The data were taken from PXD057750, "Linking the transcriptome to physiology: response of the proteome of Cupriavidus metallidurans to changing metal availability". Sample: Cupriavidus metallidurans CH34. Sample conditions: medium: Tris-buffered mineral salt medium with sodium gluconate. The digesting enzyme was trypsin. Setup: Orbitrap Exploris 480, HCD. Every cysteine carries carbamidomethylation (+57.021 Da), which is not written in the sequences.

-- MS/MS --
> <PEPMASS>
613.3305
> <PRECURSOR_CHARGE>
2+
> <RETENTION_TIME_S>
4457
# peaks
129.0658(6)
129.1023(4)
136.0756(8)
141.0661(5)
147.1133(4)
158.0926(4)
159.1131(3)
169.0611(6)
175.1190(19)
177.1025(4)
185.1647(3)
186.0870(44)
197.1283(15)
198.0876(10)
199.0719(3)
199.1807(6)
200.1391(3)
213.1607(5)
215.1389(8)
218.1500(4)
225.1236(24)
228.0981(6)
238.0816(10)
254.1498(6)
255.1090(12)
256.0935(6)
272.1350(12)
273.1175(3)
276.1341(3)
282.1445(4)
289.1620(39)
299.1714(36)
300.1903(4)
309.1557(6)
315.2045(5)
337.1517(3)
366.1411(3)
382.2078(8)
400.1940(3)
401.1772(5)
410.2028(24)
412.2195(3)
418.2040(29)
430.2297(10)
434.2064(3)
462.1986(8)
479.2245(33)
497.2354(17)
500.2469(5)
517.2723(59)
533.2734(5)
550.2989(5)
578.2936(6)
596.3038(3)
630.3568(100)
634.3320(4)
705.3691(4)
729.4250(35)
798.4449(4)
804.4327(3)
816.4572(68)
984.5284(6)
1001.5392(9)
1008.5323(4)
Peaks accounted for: y1 175.1190, y2 289.1620, y3 418.2040, y4 517.2723, y5 630.3568, y6 729.4250, y7 816.4572, y9 1001.5392, b2 225.1236, b3 282.1445, b4 410.2028, b5 497.2354, b6 596.3038, y1-NH3 158.0926, y2-NH3 272.1350, y3-H2O 400.1940, y3-NH3 401.1772, y4-NH3 500.2469, y7-H2O 798.4449, b5-H2O 479.2245, b6-H2O 578.2936, a2 197.1283, a3 254.1498, a4 382.2078, int(VI-CO) 185.1647, int(GQ) 186.0870, int(VI) 213.1607, int(GQS-H2O) 255.1090, int(GQS) 273.1175, int(LGQ) 299.1714, int(SVI) 300.1903
Putative peptide: [-17.0265]-QLGQSVIVENR
Assignment confidence: confident
Mods: cyclisation to pyroglutamate on the N-terminus
Formula: C52H88N16O18
Calculated mass: 1224.6463 Da
Error: +0.2 ppm
Explained intensity: 79%
Cleavages seen: 9 of 10
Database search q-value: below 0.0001
Species: Cupriavidus metallidurans
Order not fixed by the main ion series: Q1-L2